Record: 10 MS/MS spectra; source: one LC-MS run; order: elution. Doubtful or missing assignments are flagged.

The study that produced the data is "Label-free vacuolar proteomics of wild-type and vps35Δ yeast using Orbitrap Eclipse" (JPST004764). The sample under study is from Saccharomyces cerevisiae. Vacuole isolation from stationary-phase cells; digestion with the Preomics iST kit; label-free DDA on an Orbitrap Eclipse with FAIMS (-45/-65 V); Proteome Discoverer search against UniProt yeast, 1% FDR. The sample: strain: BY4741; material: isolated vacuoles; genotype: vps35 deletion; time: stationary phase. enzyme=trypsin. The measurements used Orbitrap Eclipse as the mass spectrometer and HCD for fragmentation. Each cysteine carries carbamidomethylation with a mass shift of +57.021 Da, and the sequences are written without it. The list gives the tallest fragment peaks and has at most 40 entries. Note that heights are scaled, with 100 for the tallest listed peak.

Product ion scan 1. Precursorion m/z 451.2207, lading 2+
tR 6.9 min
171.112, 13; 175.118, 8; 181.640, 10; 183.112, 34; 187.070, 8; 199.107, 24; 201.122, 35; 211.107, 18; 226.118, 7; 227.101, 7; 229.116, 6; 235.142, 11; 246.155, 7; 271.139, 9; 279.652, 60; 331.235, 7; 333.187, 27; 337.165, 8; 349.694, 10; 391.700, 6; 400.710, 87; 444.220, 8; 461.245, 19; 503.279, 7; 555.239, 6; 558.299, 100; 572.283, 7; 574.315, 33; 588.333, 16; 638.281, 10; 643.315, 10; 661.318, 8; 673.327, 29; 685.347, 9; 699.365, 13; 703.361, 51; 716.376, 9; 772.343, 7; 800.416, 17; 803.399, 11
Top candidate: EVDPQSAR (99%)
Formula: C36H60N12O15 | Calculated mass: 900.4301 Da | Explained intensity: 45% | From protein: Protein SDS24 (SDS24, P38314) | Precursor neutral mass: 900.427 Da
Matched peaks: 175.118 y1 | 201.122 a2 | 211.107 b2-H2O | 226.118 int(PQ) | 229.116 b2 | 246.155 y2 | 271.139 y5-NH3++ | 279.652 y5++ | 333.187 y3 | 337.165 y6++ | 444.220 y4-NH3 | 461.245 y4 | 558.299 y5 | 638.281 b6-H2O | 673.327 y6

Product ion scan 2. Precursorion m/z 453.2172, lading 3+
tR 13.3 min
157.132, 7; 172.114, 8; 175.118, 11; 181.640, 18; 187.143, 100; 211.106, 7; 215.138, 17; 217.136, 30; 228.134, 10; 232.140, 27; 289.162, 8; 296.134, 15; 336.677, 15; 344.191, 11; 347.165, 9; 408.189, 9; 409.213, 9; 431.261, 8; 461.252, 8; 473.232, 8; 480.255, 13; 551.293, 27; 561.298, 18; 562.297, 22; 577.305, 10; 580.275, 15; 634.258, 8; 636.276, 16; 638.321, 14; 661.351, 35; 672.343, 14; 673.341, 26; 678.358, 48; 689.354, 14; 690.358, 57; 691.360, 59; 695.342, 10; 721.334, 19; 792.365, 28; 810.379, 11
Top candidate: EHLEALQEGGM(+15.99)K (60%)
Precursor neutral mass: 1356.630 Da
Matched peaks: 344.191 y4-CH4SO | 408.189 y4 | 473.232 y5-CH4SO | 580.275 b5

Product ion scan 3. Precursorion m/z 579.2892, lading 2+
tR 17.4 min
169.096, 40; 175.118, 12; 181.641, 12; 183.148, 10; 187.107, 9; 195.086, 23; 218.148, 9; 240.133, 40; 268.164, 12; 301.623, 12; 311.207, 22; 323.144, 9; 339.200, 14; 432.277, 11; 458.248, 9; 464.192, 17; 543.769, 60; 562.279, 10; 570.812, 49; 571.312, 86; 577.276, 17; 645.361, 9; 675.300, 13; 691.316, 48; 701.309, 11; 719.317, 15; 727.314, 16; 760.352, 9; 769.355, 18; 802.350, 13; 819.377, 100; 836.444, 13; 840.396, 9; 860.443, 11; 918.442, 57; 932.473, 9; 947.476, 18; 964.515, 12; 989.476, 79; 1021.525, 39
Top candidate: APAVQNLCER (99%)
Formula: C47H80N16O16S | Calculated mass: 1156.5659 Da | Explained intensity: 54% | From protein: GTP-binding protein YPT53 (YPT53, P36019) | Precursor neutral mass: 1156.564 Da
Matched peaks: 169.096 b2 | 175.118 y1 | 240.133 b3 | 268.164 int(PAV) | 311.207 a4 | 339.200 b4 | 464.192 y3 | 543.769 y9++ | 577.276 y4 | 691.316 y5 | 802.350 y6-NH3 | 819.377 y6 | 918.442 y7 | 989.476 y8

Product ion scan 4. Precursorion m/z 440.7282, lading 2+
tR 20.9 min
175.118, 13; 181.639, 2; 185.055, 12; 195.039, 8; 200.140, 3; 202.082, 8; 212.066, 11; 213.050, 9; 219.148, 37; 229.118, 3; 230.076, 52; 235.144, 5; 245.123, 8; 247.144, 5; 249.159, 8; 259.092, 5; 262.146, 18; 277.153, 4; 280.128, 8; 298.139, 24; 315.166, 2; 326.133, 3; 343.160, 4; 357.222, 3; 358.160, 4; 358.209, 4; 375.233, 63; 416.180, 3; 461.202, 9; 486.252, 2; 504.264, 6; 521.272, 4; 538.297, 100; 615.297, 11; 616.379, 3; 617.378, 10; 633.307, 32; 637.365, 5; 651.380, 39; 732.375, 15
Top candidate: DNIYLSR (99%)
Formula: C38H61N11O13 | Calculated mass: 879.4450 Da | Explained intensity: 59% | From protein: Rab GDP-dissociation inhibitor (GDI1, P39958) | Precursor neutral mass: 879.442 Da
Matched peaks: 175.118 y1 | 202.082 a2 | 212.066 b2-H2O | 213.050 b2-NH3 | 230.076 b2 | 245.123 y2-NH3 | 249.159 int(IY-CO) | 277.153 int(IY) | 315.166 a3 | 326.133 b3-NH3 | 343.160 b3 | 357.222 y3-H2O | 358.209 y3-NH3 | 375.233 y3 | 521.272 y4-NH3 | 538.297 y4 | 651.380 y5

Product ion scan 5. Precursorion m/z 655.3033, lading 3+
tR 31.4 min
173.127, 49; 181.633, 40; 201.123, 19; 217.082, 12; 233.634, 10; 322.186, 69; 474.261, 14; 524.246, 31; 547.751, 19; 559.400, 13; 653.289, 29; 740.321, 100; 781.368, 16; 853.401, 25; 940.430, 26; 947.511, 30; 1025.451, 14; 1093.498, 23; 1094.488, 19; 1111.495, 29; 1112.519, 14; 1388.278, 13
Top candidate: SINSHLENESLSESDFR (90%)
Formula: C81H126N24O33 | Calculated mass: 1962.8919 Da | Explained intensity: 70% | From protein: Late endosome and vacuole interface protein 11 (ENV11, P53246) | Precursor neutral mass: 1962.888 Da
Matched peaks: 173.127 a2 | 201.123 b2 | 217.082 int(ES) | 322.186 y2 | 524.246 y4 | 653.289 y5 | 740.321 y6 | 853.401 y7 | 940.430 y8 | 1093.498 b10-H2O | 1094.488 b10-NH3 | 1111.495 b10

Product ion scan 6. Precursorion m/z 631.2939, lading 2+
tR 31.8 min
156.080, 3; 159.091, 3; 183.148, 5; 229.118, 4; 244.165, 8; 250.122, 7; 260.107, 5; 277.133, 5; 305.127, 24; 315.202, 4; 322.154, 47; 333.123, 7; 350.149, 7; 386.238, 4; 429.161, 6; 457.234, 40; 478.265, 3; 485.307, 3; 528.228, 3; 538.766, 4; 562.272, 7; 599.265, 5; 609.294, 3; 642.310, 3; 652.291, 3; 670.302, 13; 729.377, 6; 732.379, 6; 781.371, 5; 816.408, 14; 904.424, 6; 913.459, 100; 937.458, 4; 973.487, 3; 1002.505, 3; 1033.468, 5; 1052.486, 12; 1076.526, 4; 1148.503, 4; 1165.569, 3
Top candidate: LDEGDGISNWR (90%)
Formula: C53H80N16O20 | Calculated mass: 1260.5735 Da | Explained intensity: 9% | From protein: Calcium-transporting ATPase 2 (PMC1, P38929) | Precursor neutral mass: 1260.573 Da
Matched peaks: 159.091 immonium W | 229.118 b2 | 562.272 y4 | 732.379 y6 | 904.424 y8 | 1033.468 y9 | 1148.503 y10

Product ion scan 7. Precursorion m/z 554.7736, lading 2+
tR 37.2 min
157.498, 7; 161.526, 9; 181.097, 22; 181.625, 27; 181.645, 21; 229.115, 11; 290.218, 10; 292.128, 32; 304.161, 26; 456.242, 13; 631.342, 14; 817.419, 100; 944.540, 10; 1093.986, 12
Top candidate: YQWLVDER (90%)
Formula: C51H73N13O15 | Calculated mass: 1107.5349 Da | Explained intensity: 55% | From protein: DNA mismatch repair protein MSH6 (MSH6, Q03834) | Precursor neutral mass: 1107.533 Da
Matched peaks: 292.128 b2 | 304.161 y2 | 631.342 y5 | 817.419 y6

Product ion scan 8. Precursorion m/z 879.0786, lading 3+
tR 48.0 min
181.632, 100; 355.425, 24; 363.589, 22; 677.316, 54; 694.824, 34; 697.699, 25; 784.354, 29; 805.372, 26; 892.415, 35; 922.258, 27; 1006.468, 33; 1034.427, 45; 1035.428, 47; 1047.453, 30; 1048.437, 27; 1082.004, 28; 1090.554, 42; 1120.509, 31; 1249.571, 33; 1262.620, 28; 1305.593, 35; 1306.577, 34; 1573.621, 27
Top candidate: DRLEEEFDLTGPINNSQGSVDSGR (90%)
Formula: C108H171N33O44 | Calculated mass: 2634.2158 Da | Explained intensity: 38% | From protein: Vacuole transporter chaperone complex subunit 5 (VTC5, P38966) | Precursor neutral mass: 2634.214 Da
Matched peaks: 677.316 y7 | 805.372 y8 | 892.415 y9 | 1006.468 y10 | 1034.427 b8 | 1035.428 b8 isotope | 1120.509 y11 | 1305.593 b11

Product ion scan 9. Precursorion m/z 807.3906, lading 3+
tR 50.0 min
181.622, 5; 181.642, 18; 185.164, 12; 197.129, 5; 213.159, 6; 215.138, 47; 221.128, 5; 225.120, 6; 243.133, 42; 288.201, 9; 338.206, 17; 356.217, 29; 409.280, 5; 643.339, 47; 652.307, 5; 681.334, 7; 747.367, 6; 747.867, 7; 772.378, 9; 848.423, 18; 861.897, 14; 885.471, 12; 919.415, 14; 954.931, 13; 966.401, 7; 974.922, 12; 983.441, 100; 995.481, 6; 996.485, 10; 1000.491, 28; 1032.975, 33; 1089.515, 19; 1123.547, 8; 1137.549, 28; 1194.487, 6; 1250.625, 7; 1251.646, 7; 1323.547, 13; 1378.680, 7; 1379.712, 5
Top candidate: EILVGADNDDQLHDLEPEELR (99%)
Formula: C102H162N28O40 | Calculated mass: 2419.1503 Da | Explained intensity: 81% | From protein: Killer toxin-resistance protein 5 (KRE5, P22023) | Precursor neutral mass: 2419.150 Da
Matched peaks: 185.164 int(LV-CO) | 213.159 int(LV) | 215.138 a2 | 225.120 b2-H2O | 243.133 b2 | 288.201 y2 | 338.206 b3-H2O | 356.217 b3 | 643.339 y5 | 681.334 y11-NH3++ | 747.367 y12++ | 747.867 y12++ isotope | 772.378 y6 | 861.897 y14++ | 885.471 y7 | 919.415 y15++ | 954.931 y16++ | 974.922 y17-NH3++ | 983.441 y17++ | 1000.491 y8 | 1032.975 y18++ | 1089.515 y19++ | 1137.549 y9 | 1250.625 y10 | 1378.680 y11

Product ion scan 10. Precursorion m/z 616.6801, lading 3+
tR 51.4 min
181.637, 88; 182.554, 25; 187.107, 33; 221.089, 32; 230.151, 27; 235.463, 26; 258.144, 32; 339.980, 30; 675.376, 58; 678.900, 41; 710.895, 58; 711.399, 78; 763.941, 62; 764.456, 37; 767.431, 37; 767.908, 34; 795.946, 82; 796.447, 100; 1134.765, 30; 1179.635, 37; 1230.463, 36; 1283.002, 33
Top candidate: SGIGIAGIGTFKPELIM(+15.99)K (90%)
Formula: C84H142N20O24S | Calculated mass: 1847.0227 Da | Explained intensity: 50% | From protein: V-type proton ATPase subunit c' (VMA11, P32842) | Precursor neutral mass: 1847.018 Da
Matched peaks: 230.151 a3 | 258.144 b3 | 675.376 y12++ | 710.895 y13++ | 711.399 y13++ isotope | 767.431 y14++ | 795.946 y15++ | 796.447 y15++ isotope | 1179.635 y10